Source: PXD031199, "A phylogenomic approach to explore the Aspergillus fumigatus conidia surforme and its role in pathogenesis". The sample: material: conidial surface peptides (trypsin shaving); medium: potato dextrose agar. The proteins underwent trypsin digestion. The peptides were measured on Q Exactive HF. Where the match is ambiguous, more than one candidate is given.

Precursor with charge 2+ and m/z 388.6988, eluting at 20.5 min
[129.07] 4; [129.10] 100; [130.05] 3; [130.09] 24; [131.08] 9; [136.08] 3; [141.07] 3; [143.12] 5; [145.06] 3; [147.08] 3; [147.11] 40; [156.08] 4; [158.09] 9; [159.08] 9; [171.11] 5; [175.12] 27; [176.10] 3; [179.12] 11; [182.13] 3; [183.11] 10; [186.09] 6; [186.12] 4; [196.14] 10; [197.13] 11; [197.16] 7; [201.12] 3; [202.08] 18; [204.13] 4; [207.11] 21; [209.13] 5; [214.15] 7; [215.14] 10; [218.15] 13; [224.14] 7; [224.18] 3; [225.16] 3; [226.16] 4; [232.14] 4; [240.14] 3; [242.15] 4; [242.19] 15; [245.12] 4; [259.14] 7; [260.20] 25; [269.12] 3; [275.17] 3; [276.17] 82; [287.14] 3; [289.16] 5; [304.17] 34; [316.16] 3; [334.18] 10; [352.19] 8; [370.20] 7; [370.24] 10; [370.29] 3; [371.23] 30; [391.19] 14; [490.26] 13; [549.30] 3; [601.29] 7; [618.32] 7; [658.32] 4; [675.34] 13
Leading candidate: TGQVDTR
Est. probability: 0.99
Modifications: none
Chemical formula: C30H53N11O13
Bond coverage: 6 of 6
Neutral mass: 775.383 Da
Order taken from the database: none
Marked peaks: 175.12 [y1]; 276.17 [y2]; 391.19 [y3]; 490.26 [y4]; 618.32 [y5]; 675.34 [y6]; 159.08 [b2]; 287.14 [b3]; 158.09 [y1-NH3]; 601.29 [y5-NH3]; 658.32 [y6-NH3]; 141.07 [b2-H2O]; 269.12 [b3-H2O]; 131.08 [a2]; 259.14 [a3]